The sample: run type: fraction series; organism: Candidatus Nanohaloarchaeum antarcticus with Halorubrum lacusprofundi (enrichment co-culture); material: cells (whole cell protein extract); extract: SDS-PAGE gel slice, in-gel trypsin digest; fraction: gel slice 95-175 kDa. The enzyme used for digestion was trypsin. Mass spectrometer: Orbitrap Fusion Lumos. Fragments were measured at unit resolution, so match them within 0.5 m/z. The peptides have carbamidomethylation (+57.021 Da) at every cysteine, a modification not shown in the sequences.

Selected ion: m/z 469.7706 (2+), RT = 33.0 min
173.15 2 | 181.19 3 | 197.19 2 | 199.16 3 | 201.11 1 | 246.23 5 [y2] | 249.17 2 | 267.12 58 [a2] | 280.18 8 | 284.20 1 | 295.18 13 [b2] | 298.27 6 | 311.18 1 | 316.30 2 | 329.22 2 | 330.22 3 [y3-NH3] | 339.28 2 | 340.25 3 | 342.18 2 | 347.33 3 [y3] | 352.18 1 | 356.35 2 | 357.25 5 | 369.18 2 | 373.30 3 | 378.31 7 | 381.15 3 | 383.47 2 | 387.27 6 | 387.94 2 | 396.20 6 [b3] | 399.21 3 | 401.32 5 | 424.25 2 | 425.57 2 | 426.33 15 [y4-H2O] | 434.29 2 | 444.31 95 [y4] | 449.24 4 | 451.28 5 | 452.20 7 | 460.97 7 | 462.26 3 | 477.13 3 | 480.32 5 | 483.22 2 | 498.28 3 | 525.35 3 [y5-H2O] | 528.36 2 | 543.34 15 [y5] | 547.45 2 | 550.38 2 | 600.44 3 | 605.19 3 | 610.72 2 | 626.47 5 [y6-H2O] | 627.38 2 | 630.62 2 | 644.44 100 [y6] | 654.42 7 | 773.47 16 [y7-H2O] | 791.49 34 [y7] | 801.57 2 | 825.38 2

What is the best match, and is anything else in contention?
FFTVPTVK (secure, 99%)

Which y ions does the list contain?
y2, y3, y4, y5, y6 and y7.

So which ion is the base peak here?
m/z 644.44 is assigned as y6, that is, the last 6 residues (TVPTVK), charge 1+.

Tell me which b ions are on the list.
b2 and b3.

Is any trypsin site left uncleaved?
None present.